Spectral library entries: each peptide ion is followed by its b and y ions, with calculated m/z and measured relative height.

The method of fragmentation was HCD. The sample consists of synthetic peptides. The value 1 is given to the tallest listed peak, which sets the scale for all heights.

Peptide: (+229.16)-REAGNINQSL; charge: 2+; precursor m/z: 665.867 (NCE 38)
132.102;0.19 "y1"
219.134;0.22 "y2"
347.193;0.05 "y3"
379.211;0.47 "b5^2+"
386.271;0.10 "b1"
435.753;0.24 "b6^2+"
461.235;0.02 "y4"
492.775;1.00 "b7^2+"
515.314;0.06 "b2"
556.804;0.89 "b8^2+"
600.320;0.28 "b9^2+"
643.372;0.07 "b4"
757.415;0.33 "b5"
870.500;0.13 "b6"
984.542;0.32 "b7"
1112.601;0.05 "b8"

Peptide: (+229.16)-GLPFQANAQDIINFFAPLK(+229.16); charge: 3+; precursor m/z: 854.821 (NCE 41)
287.192;0.13 "b1"
376.276;0.62 "y1"
400.276;0.66 "b2"
489.360;0.18 "y2"
497.328;0.08 "b3"
586.413;1.00 "y3"
644.397;0.39 "b4"
657.450;0.36 "y4"
772.456;0.46 "b5"
804.518;0.16 "y5"
843.493;0.25 "b6"
957.536;0.24 "b7"
1028.573;0.11 "b8"
1065.629;0.06 "y7"
1271.658;0.22 "b10"

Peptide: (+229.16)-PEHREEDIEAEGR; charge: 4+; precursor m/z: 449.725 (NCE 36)
175.119;0.08 "y1"
232.140;0.20 "y2"
293.494;0.02 "b5^3+"
336.508;0.06 "b6^3+"
361.183;0.12 "y3"
374.851;0.28 "b7^3+"
432.220;0.28 "y4"
439.738;0.02 "b5^2+"
456.266;0.06 "b2"
504.259;0.10 "b6^2+"
561.263;0.14 "y5"
561.773;1.00 "b7^2+"
593.324;0.01 "b3"
618.315;0.08 "b8^2+"
682.836;0.06 "b9^2+"